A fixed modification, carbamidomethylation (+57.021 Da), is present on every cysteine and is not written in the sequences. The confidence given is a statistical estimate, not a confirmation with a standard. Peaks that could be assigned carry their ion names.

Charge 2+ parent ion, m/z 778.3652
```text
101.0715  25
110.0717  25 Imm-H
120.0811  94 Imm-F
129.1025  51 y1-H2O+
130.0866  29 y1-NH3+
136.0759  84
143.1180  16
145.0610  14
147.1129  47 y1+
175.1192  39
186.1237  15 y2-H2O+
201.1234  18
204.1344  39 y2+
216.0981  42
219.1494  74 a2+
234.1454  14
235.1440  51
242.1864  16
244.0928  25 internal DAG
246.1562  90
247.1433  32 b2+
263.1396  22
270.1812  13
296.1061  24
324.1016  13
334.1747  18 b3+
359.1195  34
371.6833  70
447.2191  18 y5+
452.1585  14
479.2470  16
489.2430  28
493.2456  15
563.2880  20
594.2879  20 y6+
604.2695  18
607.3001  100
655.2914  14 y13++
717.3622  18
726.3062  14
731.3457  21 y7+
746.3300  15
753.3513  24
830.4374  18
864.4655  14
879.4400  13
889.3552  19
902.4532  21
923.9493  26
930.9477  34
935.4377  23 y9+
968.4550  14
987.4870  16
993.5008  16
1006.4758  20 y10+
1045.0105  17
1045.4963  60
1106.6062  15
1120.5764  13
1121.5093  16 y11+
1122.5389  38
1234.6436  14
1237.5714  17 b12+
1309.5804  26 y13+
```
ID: VFSTDAGFHFAGDGK
Confidence in the match: 0.99
Monoisotopic mass: 1554.7103 Da
Explained intensity: 34%
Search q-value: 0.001
Residues the ladder does not order: V1-F2, G7-F8, A11-G12

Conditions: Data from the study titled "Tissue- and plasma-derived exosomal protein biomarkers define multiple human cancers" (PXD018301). Organisms in this study: Homo sapiens and Mus musculus. The sample: strain: 4T1 (breast cancer cell line); material: exosomes from cell culture supernatant; extract: sequential ultracentrifugation, tryptic digest. Proteins were cut into peptides with trypsin. Fragmentation by HCD.